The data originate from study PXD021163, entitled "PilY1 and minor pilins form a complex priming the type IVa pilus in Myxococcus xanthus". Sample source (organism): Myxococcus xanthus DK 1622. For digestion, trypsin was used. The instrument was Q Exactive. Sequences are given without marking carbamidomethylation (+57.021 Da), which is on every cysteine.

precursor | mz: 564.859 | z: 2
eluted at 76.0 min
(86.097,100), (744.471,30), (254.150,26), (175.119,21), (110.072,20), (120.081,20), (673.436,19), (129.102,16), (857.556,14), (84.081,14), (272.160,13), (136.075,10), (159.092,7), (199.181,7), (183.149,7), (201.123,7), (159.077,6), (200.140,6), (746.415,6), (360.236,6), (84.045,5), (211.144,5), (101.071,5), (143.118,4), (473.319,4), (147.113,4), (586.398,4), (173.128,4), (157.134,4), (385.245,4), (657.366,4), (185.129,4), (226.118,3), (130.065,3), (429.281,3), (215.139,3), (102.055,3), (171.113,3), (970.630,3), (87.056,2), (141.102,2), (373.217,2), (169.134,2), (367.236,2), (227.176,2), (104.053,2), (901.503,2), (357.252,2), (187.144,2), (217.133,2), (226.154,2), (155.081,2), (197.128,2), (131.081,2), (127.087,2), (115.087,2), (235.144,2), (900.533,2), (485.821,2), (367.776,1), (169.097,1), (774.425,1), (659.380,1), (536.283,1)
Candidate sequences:
#1 ASLLASLLGKR	confident
Modifications: none
Theoretical neutral mass: 1127.7026 Da
Matched intensity: 66%
Bond coverage: 8 of 10
From protein: PmbA/tldD protein (MXAN_2518, Q1D9D6)
Order not shown by the fragments: A1-S2, G9-K10
What each peak is: 84.081 (Imm-K-NH3); 86.097 (Imm-L/I); 131.081 (a(2)); 143.118 (int(LG-CO)); 157.134 (int(LA-CO)); 159.077 (b(2)); 171.113 (int(LG)); 173.128 (int(SL-CO)); 175.119 (y(1)); 185.129 (int(LA)); 199.181 (int(LL-CO)); 201.123 (int(SL)); 227.176 (int(LL)); 254.150 (b(3)-H2O); 272.160 (b(3)); 357.252 (a(4)); 360.236 (y(3)); 367.236 (b(4)-H2O); 385.245 (b(4)); 429.281 (y(8)²⁺); 473.319 (y(4)); 485.821 (y(9)²⁺); 586.398 (y(5)); 673.436 (y(6)); 744.471 (y(7)); 857.556 (y(8)); 970.630 (y(9))